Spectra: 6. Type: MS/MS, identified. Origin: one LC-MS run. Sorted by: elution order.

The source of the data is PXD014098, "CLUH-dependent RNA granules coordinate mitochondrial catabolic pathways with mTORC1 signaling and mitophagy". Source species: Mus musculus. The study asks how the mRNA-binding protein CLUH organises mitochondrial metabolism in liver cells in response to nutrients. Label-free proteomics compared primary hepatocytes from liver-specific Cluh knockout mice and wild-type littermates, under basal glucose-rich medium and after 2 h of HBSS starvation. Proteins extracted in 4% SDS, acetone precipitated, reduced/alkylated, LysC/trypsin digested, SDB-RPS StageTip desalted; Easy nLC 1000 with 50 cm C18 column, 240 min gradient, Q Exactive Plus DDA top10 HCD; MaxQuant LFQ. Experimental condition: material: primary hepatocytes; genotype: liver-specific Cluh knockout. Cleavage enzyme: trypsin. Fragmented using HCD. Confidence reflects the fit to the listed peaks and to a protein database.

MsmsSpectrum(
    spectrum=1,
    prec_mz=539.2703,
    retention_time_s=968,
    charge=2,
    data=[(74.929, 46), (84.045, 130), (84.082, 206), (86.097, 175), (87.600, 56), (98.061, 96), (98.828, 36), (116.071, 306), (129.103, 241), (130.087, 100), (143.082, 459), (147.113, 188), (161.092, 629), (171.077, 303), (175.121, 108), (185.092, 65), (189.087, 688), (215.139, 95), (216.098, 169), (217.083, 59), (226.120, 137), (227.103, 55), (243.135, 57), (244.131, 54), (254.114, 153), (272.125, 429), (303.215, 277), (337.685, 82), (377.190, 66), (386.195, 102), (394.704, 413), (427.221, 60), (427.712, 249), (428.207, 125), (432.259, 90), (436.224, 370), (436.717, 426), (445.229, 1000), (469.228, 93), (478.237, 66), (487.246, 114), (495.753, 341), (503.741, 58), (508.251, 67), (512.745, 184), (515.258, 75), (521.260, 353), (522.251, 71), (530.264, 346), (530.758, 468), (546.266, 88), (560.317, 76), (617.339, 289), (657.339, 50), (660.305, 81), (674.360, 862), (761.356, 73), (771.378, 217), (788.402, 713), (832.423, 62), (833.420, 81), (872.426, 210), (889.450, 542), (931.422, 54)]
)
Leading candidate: STTNGGQERK
Confidence: high
Modifications: none; Mass error: +4.6 ppm; From protein: Amine oxidase [flavin-containing] B (Maob, Q8BW75); Location: 200-209
Fragment assignments: E-H2O immonium at 84.045; K-NH3 immonium at 84.082; y1-H2O at 129.103; y1-NH3 at 130.087; y1 at 147.113; a2 at 161.092; b2-H2O at 171.077; b2 at 189.087; internal TN at 216.098; b3-H2O at 272.125; y2 at 303.215; y6++ at 337.685; y7-NH3++ at 386.195; y7++ at 394.704; y3 at 432.259; y8-H2O++ at 436.224; y8-NH3++ at 436.717; y8++ at 445.229; y9++ at 495.753; parent-H2O++ at 530.264; parent-NH3++ at 530.758; y4 at 560.317; y5 at 617.339; y6-NH3 at 657.339; y6 at 674.360; y7-NH3 at 771.378; y7 at 788.402; y8-NH3 at 872.426; y8 at 889.450; b9 at 931.422

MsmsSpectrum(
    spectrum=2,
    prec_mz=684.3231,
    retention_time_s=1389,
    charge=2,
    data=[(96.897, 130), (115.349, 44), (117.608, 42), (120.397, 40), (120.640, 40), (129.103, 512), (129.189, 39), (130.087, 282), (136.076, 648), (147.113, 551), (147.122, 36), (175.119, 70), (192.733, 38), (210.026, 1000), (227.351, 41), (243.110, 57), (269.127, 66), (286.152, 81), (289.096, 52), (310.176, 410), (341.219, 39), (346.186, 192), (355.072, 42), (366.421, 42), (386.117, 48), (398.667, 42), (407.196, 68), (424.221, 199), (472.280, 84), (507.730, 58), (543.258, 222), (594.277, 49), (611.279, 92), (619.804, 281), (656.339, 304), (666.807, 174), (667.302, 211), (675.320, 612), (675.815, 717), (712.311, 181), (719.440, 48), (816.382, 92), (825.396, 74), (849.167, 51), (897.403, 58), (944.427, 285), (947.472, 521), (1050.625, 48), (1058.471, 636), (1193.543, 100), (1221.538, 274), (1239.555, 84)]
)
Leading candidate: Q[Deamidated]RQEIC[Carbamidomethyl]QNYK
Confidence: fairly high
Modifications: deamidation on Q1 and carbamidomethylation on C6; Mass error: +1.2 ppm
Fragment assignments: y1-H2O at 129.103; y1-NH3 at 130.087; Y immonium at 136.076; y1 at 147.113; internal QN at 243.110; b2-NH3 at 269.127; b2 at 286.152; internal C[Carbamidomethyl]Q at 289.096; y2 at 310.176; y3-NH3 at 407.196; y3 at 424.221; b4 at 543.258; b9++ at 611.279; y9++ at 619.804; b5 at 656.339; parent-H2O++ at 675.320; parent-NH3++ at 675.815; y5 at 712.311; b6 at 816.382; y6 at 825.396; b7 at 944.427; b8 at 1058.471; a9 at 1193.543; b9 at 1221.538

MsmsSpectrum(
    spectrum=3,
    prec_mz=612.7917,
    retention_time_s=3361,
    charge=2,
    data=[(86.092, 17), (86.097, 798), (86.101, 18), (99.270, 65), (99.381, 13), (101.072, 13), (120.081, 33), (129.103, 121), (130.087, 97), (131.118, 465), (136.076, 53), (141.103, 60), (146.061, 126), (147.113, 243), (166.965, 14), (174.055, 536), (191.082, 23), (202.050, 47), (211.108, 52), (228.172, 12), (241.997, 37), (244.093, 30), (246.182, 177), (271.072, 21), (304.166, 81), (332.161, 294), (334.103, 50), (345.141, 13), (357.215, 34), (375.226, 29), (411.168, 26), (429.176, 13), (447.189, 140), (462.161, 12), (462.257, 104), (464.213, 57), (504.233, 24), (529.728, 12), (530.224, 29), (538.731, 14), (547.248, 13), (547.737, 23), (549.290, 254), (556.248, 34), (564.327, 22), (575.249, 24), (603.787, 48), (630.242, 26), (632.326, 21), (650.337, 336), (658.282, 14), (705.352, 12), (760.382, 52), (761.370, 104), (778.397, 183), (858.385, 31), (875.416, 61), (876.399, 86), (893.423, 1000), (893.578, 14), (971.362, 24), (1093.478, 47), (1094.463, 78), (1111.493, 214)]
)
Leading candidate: LW[Dioxidation]DQTSSEVK
Confidence: fairly high
Modifications: dioxidation on W2; Mass error: +1.5 ppm; From protein: Retinol dehydrogenase 7 (Rdh7, O88451); Location: 225-234
Fragment assignments: L/I immonium at 86.097; Q immonium at 101.072; y1-H2O at 129.103; y1-NH3 at 130.087; y1 at 147.113; y2-H2O at 228.172; internal DQ at 244.093; y2 at 246.182; a2 at 304.166; b2 at 332.161; internal W[Dioxidation]D at 334.103; internal DQT at 345.141; y3-H2O at 357.215; y3 at 375.226; b3-H2O at 429.176; b3 at 447.189; internal W[Dioxidation]DQ at 462.161; y4 at 462.257; y9-H2O++ at 547.248; y9-NH3++ at 547.737; y5 at 549.290; y9++ at 556.248; b4 at 575.249; parent-H2O++ at 603.787; y6-H2O at 632.326; y6 at 650.337; b5-H2O at 658.282; y7-H2O at 760.382; y7-NH3 at 761.370; y7 at 778.397; y8-H2O at 875.416; y8-NH3 at 876.399; y8 at 893.423; y9-H2O at 1093.478; y9-NH3 at 1094.463; y9 at 1111.493

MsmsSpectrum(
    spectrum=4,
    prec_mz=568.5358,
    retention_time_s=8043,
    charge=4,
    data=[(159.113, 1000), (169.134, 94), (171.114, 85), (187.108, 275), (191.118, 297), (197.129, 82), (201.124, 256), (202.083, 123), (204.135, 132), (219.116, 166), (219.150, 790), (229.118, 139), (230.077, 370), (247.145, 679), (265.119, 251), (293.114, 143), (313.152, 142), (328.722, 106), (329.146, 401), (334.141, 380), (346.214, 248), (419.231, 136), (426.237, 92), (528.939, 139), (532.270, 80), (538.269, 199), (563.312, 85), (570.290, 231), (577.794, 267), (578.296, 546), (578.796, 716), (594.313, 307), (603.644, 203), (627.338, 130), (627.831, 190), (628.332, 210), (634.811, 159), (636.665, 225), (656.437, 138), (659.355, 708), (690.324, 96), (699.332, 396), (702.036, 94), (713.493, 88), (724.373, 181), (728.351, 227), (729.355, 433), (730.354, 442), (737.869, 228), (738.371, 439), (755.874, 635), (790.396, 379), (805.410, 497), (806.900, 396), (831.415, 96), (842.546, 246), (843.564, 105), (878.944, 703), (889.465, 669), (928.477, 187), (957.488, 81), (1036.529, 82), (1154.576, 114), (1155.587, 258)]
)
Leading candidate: SVNDVFVIEEWGRAHQAEGK
Confidence: high
Modifications: none; Mass error: +2.7 ppm; From protein: Peroxiredoxin-5, mitochondrial (Prdx5, P99029); Location: 123-142
Fragment assignments: a2 at 159.113; b2 at 187.108; y2 at 204.135; internal VND at 329.146; internal VFV at 346.214; y5 at 532.270; y10++ at 570.290; y11++ at 634.811; y12-H2O++ at 690.324; y12++ at 699.332; y13++ at 755.874; y14++ at 805.410; y15++ at 878.944; y16++ at 928.477

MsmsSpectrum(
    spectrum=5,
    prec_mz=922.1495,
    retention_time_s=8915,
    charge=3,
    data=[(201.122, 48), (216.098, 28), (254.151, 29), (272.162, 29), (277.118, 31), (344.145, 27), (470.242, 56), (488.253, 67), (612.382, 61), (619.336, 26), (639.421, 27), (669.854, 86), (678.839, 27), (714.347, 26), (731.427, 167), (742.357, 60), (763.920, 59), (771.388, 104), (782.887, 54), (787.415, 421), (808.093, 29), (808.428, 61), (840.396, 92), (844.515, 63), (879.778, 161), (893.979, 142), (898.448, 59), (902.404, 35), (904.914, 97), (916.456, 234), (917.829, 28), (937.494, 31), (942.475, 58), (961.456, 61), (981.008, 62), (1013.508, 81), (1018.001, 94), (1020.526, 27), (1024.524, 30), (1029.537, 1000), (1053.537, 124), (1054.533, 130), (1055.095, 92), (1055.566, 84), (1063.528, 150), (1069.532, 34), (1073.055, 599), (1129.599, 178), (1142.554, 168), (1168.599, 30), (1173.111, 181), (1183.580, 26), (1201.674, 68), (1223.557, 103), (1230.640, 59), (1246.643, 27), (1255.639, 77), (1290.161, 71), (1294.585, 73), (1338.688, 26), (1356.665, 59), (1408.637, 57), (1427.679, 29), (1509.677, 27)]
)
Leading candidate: LASFSLSPSSPYPTTVGPVESSGLRAR isolated at M+1
Confidence: fairly high
Modifications: none; From protein: Transmembrane protein 209 (Tmem209, Q8BRG8); Location: 192-218
Fragment assignments: b3-H2O at 254.151; b3 at 272.162; b5-H2O at 488.253; y15++ at 763.920; y17++ at 893.979; y18++ at 937.494; y19++ at 981.008; y20-H2O++ at 1020.526; y20++ at 1029.537; y21++ at 1073.055; y22++ at 1129.599; y23++ at 1173.111; y24++ at 1246.643; y25++ at 1290.161

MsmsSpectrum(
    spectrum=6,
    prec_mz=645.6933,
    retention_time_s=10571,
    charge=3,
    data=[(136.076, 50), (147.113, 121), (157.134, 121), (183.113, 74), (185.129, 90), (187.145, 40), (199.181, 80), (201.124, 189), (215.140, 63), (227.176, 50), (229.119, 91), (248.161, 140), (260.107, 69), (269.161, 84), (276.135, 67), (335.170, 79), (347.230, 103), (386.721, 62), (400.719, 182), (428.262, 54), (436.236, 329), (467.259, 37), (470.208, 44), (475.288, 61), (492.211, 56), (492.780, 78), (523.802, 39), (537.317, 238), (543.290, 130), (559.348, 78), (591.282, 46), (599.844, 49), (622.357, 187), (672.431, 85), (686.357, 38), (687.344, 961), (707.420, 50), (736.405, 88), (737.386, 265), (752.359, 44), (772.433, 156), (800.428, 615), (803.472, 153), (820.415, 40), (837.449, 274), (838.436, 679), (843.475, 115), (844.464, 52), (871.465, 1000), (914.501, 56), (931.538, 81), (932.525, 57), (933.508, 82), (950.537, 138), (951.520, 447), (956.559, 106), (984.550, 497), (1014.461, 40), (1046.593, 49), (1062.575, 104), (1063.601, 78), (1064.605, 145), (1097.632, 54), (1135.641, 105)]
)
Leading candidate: RTAVDSGIALLTN[Deamidated]FQVTK
Confidence: high
Modifications: deamidation on N13; Mass error: +5.6 ppm; From protein: Carbamoyl-phosphate synthase [ammonia], mitochondrial (Cps1, Q8C196); Location: 1454-1471
Fragment assignments: y1 at 147.113; internal IA-CO at 157.134; internal VT-H2O at 183.113; internal IA at 185.129; internal LT-CO at 187.145; internal LL-CO at 199.181; internal VT at 201.124; internal LT at 215.140; internal LL at 227.176; y2 at 248.161; internal FQ at 276.135; b7-H2O++ at 335.170; y3 at 347.230; b8++ at 400.719; b4 at 428.262; b9++ at 436.236; y8-H2O++ at 467.259; y4 at 475.288; internal TN[Deamidated]FQ at 492.211; b10++ at 492.780; y9-H2O++ at 523.802; b5 at 543.290; b12++ at 599.844; y5 at 622.357; b7 at 687.344; y6 at 737.386; a8 at 772.433; b8 at 800.428; y7-H2O at 820.415; y7 at 838.436; a9 at 843.475; b16++ at 844.464; b9 at 871.465; y8-H2O at 933.508; y8 at 951.520; a10 at 956.559; b10 at 984.550; y9-H2O at 1046.593; y9 at 1064.605; b11 at 1097.632; y10 at 1135.641